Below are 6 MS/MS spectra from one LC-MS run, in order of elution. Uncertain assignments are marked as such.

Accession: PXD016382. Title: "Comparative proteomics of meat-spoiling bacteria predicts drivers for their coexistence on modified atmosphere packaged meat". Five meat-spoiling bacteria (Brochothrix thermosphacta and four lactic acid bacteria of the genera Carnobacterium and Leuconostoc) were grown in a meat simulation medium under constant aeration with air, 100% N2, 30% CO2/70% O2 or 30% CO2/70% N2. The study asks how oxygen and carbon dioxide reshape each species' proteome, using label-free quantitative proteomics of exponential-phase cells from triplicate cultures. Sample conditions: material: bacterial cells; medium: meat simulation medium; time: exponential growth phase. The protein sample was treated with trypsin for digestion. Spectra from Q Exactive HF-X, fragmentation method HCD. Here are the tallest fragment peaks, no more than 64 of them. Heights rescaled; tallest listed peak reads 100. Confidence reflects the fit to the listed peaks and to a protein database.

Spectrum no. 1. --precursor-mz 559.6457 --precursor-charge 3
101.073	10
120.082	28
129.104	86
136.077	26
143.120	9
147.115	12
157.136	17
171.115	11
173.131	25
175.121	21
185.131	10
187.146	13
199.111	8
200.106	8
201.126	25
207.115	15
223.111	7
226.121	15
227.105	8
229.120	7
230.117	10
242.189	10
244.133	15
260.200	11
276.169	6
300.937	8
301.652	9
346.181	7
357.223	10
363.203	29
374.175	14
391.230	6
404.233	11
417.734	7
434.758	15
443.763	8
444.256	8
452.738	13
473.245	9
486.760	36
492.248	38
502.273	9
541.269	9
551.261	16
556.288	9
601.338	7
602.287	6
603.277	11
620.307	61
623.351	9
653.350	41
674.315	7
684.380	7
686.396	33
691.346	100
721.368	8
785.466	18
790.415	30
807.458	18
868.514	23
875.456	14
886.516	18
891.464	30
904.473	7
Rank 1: ALKPEFVTVAQESTR isolated at M+1 - 99%
PTMs: none
Theoretical neutral mass: 1674.8941 Da
Backbone bonds with an ion: 10 of 14
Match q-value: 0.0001
Precursor neutral mass: 1675.915 Da (M+1 peak)
Fragment assignments: Q immonium 101.07, F immonium 120.08, internal-VA-28 143.12, a2 157.14, internal-VA 171.12, internal-VT-28 173.13, y1 175.12, b2 185.13, internal-PE-28 199.11, internal-AQ 200.11, internal-VT 201.13, internal-PE 227.11, internal-LK 242.19, y2 276.17, y5-18(2+) 301.65, y3 363.20, internal-PEF 374.18, b8-18(2+) 434.76, b8(2+) 443.76, internal-PEFV 473.25, y4 492.25, internal-KPEF 502.27, y5-17 603.28, y5 620.31, y6-17 674.32, b6 686.40, y6 691.35, b7 785.47, y7 790.42, b8 886.52, y8 891.46

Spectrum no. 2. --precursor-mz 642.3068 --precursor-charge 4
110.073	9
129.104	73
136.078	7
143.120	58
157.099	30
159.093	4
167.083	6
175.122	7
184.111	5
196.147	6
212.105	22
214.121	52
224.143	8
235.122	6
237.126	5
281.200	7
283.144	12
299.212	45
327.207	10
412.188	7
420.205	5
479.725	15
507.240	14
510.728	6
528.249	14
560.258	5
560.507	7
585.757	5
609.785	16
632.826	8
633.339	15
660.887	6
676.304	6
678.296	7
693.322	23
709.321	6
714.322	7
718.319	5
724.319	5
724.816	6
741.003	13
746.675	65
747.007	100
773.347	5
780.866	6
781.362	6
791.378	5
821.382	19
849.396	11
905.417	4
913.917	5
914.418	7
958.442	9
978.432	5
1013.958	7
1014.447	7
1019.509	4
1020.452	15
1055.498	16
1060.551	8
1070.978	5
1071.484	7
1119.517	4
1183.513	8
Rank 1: GVGIPNAEEHINDYPHQWSGGMR isolated at M+2 - 95%
PTMs: none
Theoretical neutral mass: 2563.1663 Da
Backbone bonds with an ion: 18 of 22
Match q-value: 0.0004
Precursor neutral mass: 2565.198 Da (M+2 peak)
Fragment assignments: H immonium 110.07, a2 129.10, Y immonium 136.08, b2 157.10, W immonium 159.09, y1 175.12, internal-PN-28 184.11, internal-PN 212.11, b3 214.12, internal-PH 235.12, internal-PNA 283.14, a4 299.21, b4 327.21, internal-PNAE 412.19, y4 420.21, y8(2+) 479.73, y5 507.24, y9(2+) 528.25, y10(2+) 609.79, y17(3+) 676.30, internal-PNAEEH 678.30, y6 693.32, y18(3+) 714.32, y12(2+) 724.32, y12(2+)+i 724.82, y19(3+) 746.68, y19(3+)+i 747.01, y13(2+) 780.87, y13(2+)+i 781.36, y7 821.38, y14(2+) 849.40, y15(2+) 913.92, y15(2+)+i 914.42, y8 958.44, y16(2+) 978.43, y17(2+) 1013.96, y9 1055.50, y18(2+) 1070.98, y18(2+)+i 1071.48

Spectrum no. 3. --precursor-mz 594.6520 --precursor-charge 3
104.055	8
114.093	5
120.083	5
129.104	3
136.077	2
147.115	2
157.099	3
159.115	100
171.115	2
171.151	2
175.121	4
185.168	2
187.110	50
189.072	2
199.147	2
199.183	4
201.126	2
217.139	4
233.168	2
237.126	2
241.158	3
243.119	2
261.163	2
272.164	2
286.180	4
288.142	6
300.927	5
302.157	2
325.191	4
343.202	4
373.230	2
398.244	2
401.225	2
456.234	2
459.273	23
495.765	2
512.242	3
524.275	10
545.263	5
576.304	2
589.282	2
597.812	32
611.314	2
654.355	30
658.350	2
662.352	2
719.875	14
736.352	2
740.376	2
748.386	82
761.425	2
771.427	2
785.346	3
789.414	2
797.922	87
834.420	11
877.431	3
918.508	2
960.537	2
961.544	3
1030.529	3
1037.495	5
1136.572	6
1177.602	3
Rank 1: SVVGMIFGRPYDINGR isolated at M+1 - 99%
PTMs: none
Theoretical neutral mass: 1779.9090 Da
Backbone bonds with an ion: 10 of 15
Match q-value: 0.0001
Precursor neutral mass: 1780.934 Da (M+1 peak)
Fragment assignments: M immonium 104.06, F immonium 120.08, internal-VG-28 129.10, Y immonium 136.08, internal-VG 157.10, a2 159.12, internal-VV-28 171.15, y1 175.12, b2 187.11, internal-GM 189.07, internal-VV 199.15, internal-IF-28 233.17, internal-IF 261.16, b3 286.18, internal-VGM 288.14, internal-GMI 302.16, b4-18 325.19, b4 343.20, internal-VGMI 401.23, b5-18 456.23, y4 459.27, y8(2+) 495.77, y9(2+) 524.28, y10(2+) 597.81, y11(2+) 654.36, y12(2+) 719.88, y13(2+) 748.39, y14-17(2+) 789.41, y14(2+) 797.92, y7 834.42

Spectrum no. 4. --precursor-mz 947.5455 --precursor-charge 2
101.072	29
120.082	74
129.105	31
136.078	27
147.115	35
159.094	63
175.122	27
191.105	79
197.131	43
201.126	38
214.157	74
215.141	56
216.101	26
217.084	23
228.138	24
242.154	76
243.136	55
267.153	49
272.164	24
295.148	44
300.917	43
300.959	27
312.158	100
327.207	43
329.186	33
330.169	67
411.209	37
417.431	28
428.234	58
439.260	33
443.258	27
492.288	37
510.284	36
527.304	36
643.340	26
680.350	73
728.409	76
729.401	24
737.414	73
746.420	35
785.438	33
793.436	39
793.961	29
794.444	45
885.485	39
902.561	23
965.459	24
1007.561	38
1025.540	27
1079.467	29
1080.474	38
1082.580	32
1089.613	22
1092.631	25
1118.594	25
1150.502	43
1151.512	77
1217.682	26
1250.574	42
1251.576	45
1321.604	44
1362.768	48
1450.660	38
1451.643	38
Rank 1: QLWVQFPHVVVGTLVTA - 60%
Precursor neutral mass: 1893.076 Da
Fragment assignments: a1 101.07, F immonium 120.08, W immonium 159.09, y2 191.11, a2 214.16, b2 242.15, y3-18 272.16, b3-17 411.21, b3 428.23, b4-17 510.28, b4 527.30, b13-18(2+) 737.41, b13(2+) 746.42, b14-18(2+) 793.96, b14-17(2+) 794.44, b9-17 1118.59

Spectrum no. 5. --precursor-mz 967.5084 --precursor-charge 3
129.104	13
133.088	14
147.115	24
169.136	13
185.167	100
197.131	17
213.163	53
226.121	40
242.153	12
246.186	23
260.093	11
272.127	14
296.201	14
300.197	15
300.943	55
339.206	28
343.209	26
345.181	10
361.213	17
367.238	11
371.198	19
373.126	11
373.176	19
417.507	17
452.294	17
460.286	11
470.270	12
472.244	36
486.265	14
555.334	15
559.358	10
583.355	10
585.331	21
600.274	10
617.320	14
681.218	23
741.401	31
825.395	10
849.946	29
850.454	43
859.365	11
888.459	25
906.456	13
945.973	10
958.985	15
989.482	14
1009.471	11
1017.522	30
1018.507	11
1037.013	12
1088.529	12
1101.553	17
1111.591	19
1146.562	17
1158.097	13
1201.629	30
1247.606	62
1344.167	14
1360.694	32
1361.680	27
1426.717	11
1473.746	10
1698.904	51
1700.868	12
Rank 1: VISGDILEM[Oxidation]NLPQIITEEFGETAHVK isolated at M+1 - 99%
PTMs: oxidation on M9
Theoretical neutral mass: 2898.4685 Da
Backbone bonds with an ion: 18 of 25
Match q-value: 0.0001
Precursor neutral mass: 2899.503 Da (M+1 peak)
Fragment assignments: y1-18 129.10, y1 147.12, a2 185.17, b2 213.16, internal-PQ 226.12, internal-QI 242.15, y2 246.19, internal-SGD 260.09, b3 300.20, b4-18 339.21, y7(2+) 371.20, internal-ISGD 373.18, internal-LPQI 452.29, b5 472.24, y5 555.33, b6 585.33, y7 741.40, y15(2+) 849.95, y15(2+)+i 850.45, y8 888.46, y9 1017.52, y18(2+) 1037.01, b10 1088.53, y19(2+) 1101.55, y10 1146.56, y20(2+) 1158.10, b11 1201.63, y11 1247.61, y24(2+) 1344.17, y12 1360.69, b13 1426.72, y13 1473.75, y15 1698.90

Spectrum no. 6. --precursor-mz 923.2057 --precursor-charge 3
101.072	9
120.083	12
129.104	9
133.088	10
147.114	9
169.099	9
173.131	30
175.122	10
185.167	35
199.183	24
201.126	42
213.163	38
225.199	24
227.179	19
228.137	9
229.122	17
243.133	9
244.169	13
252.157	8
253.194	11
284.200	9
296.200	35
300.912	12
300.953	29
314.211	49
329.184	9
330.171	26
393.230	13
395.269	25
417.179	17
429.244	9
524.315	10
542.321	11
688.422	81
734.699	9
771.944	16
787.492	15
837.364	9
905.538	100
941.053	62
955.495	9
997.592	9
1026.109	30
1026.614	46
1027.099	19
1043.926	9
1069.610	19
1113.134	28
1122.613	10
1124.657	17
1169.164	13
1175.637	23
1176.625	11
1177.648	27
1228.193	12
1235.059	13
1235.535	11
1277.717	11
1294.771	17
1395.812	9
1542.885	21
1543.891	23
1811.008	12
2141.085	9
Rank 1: IVTVESSGIAPAVFTGLSLHVPVVFAR isolated at M+1 - 99%
PTMs: none
Theoretical neutral mass: 2765.5480 Da
Backbone bonds with an ion: 17 of 26
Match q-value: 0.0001
Precursor neutral mass: 2766.595 Da (M+1 peak)
Fragment assignments: F immonium 120.08, internal-AP 169.10, internal-VT-28 173.13, y1 175.12, a2 185.17, internal-VT 201.13, b2 213.16, internal-VE 229.12, b3-18 296.20, b3 314.21, internal-SGIA 329.18, internal-TVE 330.17, y3 393.23, b4-18 395.27, b5-18 524.32, b5 542.32, y6 688.42, y14(2+) 771.94, y7 787.49, y17(2+) 905.54, y18(2+) 941.05, y19(2+) 997.59, y20(2+) 1026.11, y20(2+)+i 1026.61, y21(2+) 1069.61, y22(2+) 1113.13, y10 1124.66, y23-17(2+) 1169.16, y23(2+) 1177.65, y25(2+) 1277.72, y12 1294.77, y13 1395.81, y14 1542.89, y14+i 1543.89